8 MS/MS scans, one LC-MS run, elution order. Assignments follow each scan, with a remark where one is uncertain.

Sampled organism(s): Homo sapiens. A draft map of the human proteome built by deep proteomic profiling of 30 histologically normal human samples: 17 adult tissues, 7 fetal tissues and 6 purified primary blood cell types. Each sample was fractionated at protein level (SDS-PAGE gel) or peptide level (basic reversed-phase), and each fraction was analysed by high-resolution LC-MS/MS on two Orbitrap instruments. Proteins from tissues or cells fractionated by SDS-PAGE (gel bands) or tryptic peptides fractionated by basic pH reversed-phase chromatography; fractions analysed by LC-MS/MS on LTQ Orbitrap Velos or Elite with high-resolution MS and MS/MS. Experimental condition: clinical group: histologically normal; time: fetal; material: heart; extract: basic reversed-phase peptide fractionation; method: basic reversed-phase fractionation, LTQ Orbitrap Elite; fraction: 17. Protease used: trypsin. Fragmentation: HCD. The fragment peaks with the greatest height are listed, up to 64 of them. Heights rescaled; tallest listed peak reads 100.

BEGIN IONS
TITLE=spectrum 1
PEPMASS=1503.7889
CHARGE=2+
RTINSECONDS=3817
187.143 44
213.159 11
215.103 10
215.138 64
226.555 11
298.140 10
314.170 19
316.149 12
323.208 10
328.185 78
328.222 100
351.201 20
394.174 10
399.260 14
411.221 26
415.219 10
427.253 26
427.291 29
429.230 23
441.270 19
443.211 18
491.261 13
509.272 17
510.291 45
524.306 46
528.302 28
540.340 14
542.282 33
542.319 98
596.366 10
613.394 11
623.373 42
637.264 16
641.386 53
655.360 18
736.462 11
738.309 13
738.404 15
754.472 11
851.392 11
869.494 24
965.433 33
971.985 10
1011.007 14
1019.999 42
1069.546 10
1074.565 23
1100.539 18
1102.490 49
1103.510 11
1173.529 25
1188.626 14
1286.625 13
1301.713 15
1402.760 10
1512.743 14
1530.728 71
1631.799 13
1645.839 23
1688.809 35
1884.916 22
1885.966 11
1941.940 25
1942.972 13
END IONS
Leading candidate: TIIVDVLDVPGPVGTPFLAHNLTNESC[+57.0215]K (prob. 0.99)
Monoisotopic mass: 3005.5532 Da
Species: Homo sapiens
Observed mass: 3005.563 Da
Fragment ions: 328.222 b3; 542.319 b5; 328.185 internal IVD; 1530.728 y13; 215.138 b2; 641.386 b6; 1102.490 y9; 524.306 b5-H2O; 187.143 a2; 623.373 b6-H2O; 1019.999 y19^2; 1688.809 y15; 965.433 y8; 427.291 b4; 427.253 internal IVDV; 1941.940 y18; 1173.529 y10; 869.494 b8; 1884.916 y17; 351.201 internal VPGP; 314.170 internal VDV; 441.270 internal IIVD; 443.211 internal DVLD; 509.272 internal PGPVGT; 637.264 y5; 1011.007 y19-H2O^2; 1512.743 y13-H2O; 1631.799 y14; 1286.625 y11; 738.309 y6; 613.394 a6; 754.472 b7; 851.392 y7; 213.159 internal IV; 736.462 b7-H2O; 1069.546 y20^2; 215.103 internal VD; 394.174 y3

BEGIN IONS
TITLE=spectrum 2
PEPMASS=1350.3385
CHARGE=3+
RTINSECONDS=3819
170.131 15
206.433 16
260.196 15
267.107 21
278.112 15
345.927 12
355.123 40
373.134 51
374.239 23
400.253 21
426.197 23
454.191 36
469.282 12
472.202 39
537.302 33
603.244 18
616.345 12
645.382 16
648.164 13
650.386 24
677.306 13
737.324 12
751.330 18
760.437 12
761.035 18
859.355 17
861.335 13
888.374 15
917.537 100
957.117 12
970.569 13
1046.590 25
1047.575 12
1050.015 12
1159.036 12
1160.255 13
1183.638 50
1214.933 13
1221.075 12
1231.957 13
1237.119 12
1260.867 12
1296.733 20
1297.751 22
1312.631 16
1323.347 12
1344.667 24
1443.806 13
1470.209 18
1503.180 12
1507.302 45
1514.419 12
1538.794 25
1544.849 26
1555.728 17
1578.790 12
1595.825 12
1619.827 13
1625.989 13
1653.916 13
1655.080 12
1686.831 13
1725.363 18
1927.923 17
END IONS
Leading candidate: EDQVMQQNPPKFDKIEDM[+15.9949]AMLTFLHEPAVLYNLK (prob. 0.45); alternatively EDQVMQQNPPKFDKIEDMAM[+15.9949]LTFLHEPAVLYNLK (prob. 0.45)
Species: Homo sapiens
Observed mass: 4047.994 Da
Fragment ions (first sequence): 917.537 y8; 373.134 b3; 1183.638 y10; 355.123 b3-H2O; 472.202 b4; 454.191 b4-H2O; 537.302 y4; 1544.849 y13; 1538.794 y26^2; 1046.590 y9; 1344.667 precursor-NH3^3; 650.386 y5; 374.239 y3; 267.107 internal HE; 1296.733 y11; 603.244 b5; 1927.923 b16; 859.355 b7; 260.196 y2; 278.112 internal YN; 1443.806 y12; 1595.825 y27^2; 616.345 internal PKFDK

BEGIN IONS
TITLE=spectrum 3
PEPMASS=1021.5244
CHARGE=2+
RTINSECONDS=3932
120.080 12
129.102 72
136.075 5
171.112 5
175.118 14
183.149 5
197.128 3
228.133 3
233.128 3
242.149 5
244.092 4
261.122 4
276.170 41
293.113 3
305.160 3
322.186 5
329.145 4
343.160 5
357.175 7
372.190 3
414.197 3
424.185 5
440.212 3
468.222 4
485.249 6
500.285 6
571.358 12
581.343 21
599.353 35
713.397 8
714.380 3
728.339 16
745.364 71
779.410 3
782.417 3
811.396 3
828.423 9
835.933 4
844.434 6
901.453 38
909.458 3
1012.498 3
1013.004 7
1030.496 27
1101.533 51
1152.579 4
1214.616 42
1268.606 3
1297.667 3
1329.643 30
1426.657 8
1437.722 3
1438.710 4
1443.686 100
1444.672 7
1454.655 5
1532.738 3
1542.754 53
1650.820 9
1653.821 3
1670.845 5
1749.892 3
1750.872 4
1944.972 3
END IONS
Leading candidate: [-17.0265]-QIFKVNDLAEGVPYYFR (prob. 0.99)
Monoisotopic mass: 2041.0309 Da
Species: Homo sapiens
Observed mass: 2041.034 Da
Fragment ions: 1443.686 y12; 745.364 y5; 1542.754 y13; 1101.533 y9; 1214.616 y10; 276.170 internal FK; 901.453 y7; 599.353 b5; 1329.643 y11; 1030.496 y8; 581.343 b5-H2O; 728.339 y5-NH3; 175.118 y1; 571.358 a5; 120.080 imm(F); 828.423 b7; 1426.657 y12-NH3; 713.397 b6; 1013.004 precursor-NH3^2; 357.175 internal AEGV; 844.434 y6; 500.285 b4; 485.249 y3; 1670.845 y14; 424.185 internal PYY; 136.075 imm(Y); 343.160 internal NDL; 322.186 y2; 261.122 internal PY; 329.145 internal VND; 835.933 y14^2; 468.222 y3-NH3; 305.160 y2-NH3; 372.190 b3; 1653.821 y14-NH3; 1297.667 b12; 197.128 a2; 909.458 y15^2; 811.396 b7-NH3; 414.197 internal NDLA; 233.128 internal PY-CO

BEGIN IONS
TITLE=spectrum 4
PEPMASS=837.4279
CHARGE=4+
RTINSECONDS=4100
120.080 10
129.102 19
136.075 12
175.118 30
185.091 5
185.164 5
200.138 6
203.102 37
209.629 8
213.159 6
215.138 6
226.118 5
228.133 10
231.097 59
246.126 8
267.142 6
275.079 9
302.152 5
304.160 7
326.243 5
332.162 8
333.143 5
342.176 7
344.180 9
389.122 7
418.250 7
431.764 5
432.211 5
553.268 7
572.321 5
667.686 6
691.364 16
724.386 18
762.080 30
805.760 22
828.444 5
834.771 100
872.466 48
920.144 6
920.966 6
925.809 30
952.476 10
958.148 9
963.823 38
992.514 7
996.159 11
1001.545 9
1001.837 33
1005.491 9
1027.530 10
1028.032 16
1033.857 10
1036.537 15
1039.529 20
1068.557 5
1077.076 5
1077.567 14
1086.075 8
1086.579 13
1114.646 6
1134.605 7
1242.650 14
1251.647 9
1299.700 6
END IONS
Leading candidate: TELNNC[+57.0215]ISMLVAGNDRVQTIITQLEDSRR (prob. 0.99)
Monoisotopic mass: 3345.6769 Da
Species: Homo sapiens
Observed mass: 3345.682 Da
Fragment ions: 834.771 y22^3; 231.097 b2; 872.466 y23^3; 963.823 y25^3; 203.102 a2; 1001.837 y26^3; 762.080 y20^3; 175.118 y1; 925.809 y24^3; 805.760 y21^3; 1039.529 y27^3; 724.386 y19^3; 1028.032 y18-NH3^2; 691.364 y18^3; 1036.537 y18^2; 1077.567 y19-NH3^2; 1242.650 y22-H2O^2; 1086.579 y19^2 M+1; 228.133 internal LN; 1027.530 y18-H2O^2; 344.180 b3; 275.079 internal NC[+57.0215]; 1251.647 y22^2; 209.629 y3^2; 332.162 internal ISM; 1086.075 y19^2; 992.514 y17-NH3^2; 418.250 y3; 342.176 internal LNN; 389.122 internal NNC[+57.0215]; 267.142 y4^2; 667.686 y17^3; 200.138 internal LN-CO; 215.138 internal TI; 213.159 internal LV; 185.164 internal LV-CO; 572.321 y14^3; 1077.076 y19-H2O^2

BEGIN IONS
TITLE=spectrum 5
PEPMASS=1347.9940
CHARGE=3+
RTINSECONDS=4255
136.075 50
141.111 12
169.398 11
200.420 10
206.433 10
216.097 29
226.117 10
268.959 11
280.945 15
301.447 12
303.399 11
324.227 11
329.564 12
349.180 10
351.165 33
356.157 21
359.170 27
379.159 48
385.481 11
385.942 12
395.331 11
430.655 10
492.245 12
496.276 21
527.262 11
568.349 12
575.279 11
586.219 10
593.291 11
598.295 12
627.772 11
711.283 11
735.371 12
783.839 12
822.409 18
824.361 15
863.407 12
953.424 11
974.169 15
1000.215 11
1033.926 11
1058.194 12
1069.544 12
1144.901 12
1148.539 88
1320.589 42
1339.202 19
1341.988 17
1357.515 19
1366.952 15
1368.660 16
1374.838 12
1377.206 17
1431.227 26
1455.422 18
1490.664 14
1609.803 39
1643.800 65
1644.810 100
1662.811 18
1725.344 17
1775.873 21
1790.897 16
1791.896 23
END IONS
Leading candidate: SGAYITC[+57.0215]APFNPAATESIATNIFPLLGDPTSENKTDEK via the M+1 peak (prob. 0.45); alternatively SGAYITC[+57.0215]APFN[+0.9840]PAATESIATNIFPLLGDPTSENKTDEK (prob. 0.20); alternatively SGAYITC[+57.0215]APFNPAATESIATN[+0.9840]IFPLLGDPTSENKTDEK (prob. 0.20)
Species: Homo sapiens
Observed mass: 4040.960 Da (M+1 peak)
Fragment ions (first sequence): 1644.810 y31^2; 1148.539 y10; 1643.800 y15; 136.075 imm(Y); 379.159 b4; 1320.589 y12; 351.165 a4; 216.097 b3; 359.170 y6-NH3^2; 496.276 internal PLLGD; 822.409 y15^2; 824.361 b8; 863.407 y7; 598.295 internal PFNPAA; 492.245 b5; 593.291 b6; 527.262 internal PFNPA; 575.279 b6-H2O; 324.227 internal PLL

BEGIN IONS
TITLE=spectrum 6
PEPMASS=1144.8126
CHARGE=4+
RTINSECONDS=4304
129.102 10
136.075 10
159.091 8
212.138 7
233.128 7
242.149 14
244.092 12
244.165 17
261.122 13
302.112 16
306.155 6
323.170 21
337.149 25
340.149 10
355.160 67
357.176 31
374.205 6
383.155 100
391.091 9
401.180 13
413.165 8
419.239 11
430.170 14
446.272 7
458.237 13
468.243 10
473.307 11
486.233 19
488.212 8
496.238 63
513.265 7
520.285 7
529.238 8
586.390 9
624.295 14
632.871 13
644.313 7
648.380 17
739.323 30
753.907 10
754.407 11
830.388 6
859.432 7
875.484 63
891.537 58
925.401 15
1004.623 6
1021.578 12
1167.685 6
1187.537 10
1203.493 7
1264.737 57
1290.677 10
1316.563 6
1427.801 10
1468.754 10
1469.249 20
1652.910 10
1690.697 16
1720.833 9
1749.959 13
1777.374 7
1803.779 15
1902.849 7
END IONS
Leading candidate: [-17.0265]-QDGVLQDWVIDDC[+57.0215]IGNWWRPNFEPPQYPYIPAHITKPK (prob. 0.90)
Monoisotopic mass: 4575.2110 Da
Species: Homo sapiens
Observed mass: 4575.221 Da
Fragment ions: 383.155 b4; 355.160 a4; 875.484 y15^2; 496.238 b5; 891.537 y8; 1264.737 y11; 357.176 internal LQD; 739.323 b7; 323.170 internal PPQ; 1469.249 y24^2 M+1; 486.233 internal PPQY; 648.380 internal PAHITK; 244.165 y2; 302.112 internal DW; 925.401 b8; 242.149 internal LQ; 624.295 b6; 430.170 internal QDW; 261.122 internal YP; 401.180 internal DWV; 632.871 y11^2; 1749.959 y15; 244.092 internal QD; 473.307 y4; 419.239 internal IPAH; 1427.801 y12; 136.075 imm(Y); 468.243 a5; 1652.910 y14; 1468.754 y24^2; 129.102 y1-H2O; 391.091 internal DDC[+57.0215]; 586.390 y5; 529.238 internal QDWV; 488.212 internal PNFE; 159.091 imm(W); 520.285 internal PAHIT; 446.272 y8^2; 233.128 internal YP-CO; 306.155 internal PAH; 374.205 internal PYI; 1167.685 y10; 1004.623 y9

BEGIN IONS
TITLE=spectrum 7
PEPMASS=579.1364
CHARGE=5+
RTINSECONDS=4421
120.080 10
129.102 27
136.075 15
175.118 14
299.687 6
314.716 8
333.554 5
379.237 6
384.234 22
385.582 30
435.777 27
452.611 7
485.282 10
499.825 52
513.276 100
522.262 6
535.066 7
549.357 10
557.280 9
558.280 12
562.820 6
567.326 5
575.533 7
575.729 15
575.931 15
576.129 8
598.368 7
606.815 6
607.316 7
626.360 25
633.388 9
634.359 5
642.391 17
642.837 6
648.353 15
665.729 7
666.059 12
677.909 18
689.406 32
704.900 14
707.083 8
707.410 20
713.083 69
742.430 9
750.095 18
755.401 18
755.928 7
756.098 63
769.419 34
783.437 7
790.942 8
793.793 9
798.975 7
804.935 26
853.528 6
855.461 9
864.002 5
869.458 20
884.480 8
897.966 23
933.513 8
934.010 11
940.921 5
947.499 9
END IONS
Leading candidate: RLNEIEAALRELEAEGVKLELALRR (prob. 0.99)
Monoisotopic mass: 2890.6352 Da
Species: Homo sapiens
Observed mass: 2890.646 Da
Fragment ions: 513.276 b4; 713.083 y19^3; 756.098 y20^3; 499.825 y8^2; 769.419 b13^2; 689.406 y18^3; 385.582 y10^3; 435.777 y7^2; 804.935 b14^2; 626.360 b5; 897.966 b16^2; 384.234 b3; 869.458 b15^2; 755.401 b6; 677.909 y12^2; 642.391 y11^2; 575.729 precursor-NH3^5; 648.353 b11^2; 575.931 precursor-NH3^5 M+1; 175.118 y1; 704.900 b12^2; 666.059 y17^3 M+1; 549.357 y9^2; 485.282 a4; 633.388 y11-H2O^2; 947.499 b17^2; 793.793 y21^3; 742.430 y13^2; 314.716 y5^2; 576.129 precursor-NH3^5 M+2; 575.533 precursor-H2O^5; 665.729 y17^3; 598.368 a5; 798.975 y14^2; 379.237 y6^2; 853.528 y7-NH3; 333.554 y8^3

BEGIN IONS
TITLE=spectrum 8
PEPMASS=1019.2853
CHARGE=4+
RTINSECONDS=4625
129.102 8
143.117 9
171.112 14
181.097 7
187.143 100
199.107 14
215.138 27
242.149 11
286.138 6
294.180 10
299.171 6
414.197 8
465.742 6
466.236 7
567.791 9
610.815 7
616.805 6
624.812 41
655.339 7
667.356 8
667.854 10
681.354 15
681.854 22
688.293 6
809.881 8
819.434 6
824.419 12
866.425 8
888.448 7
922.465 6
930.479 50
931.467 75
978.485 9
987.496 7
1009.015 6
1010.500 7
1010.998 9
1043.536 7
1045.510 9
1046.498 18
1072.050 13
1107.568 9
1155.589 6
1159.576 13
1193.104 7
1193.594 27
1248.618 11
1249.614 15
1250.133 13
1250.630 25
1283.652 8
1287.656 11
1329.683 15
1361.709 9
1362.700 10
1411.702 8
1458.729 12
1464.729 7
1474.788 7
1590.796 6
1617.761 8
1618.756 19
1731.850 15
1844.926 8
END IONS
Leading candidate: TLPTLQELHLSDNLLGDAGLQLLC[+57.0215]EGLLDPQ[+0.9840]C[+57.0215]RLEK (prob. 0.90)
Monoisotopic mass: 4073.0813 Da
Species: Homo sapiens
Observed mass: 4073.112 Da
Fragment ions: 187.143 a2; 931.467 y7; 215.138 b2; 1193.594 y21^2; 1250.630 y22^2 M+1; 1618.756 y13; 1046.498 y8; 1329.683 y11; 1731.850 y14; 199.107 internal PT; 171.112 internal LG; 1250.133 y22^2; 1072.050 y18^2; 1159.576 y9; 1458.729 y12; 242.149 internal LQ; 294.180 b3-H2O; 978.485 y16-NH3^2; 1107.568 y19^2; 143.117 internal LG-CO; 809.881 y13^2; 866.425 y14^2; 1844.926 y15; 129.102 y1-H2O; 1043.536 y17^2; 181.097 internal PT-H2O; 1464.729 y26^2; 466.236 y7^2; 299.171 internal GLQ; 286.138 internal LGD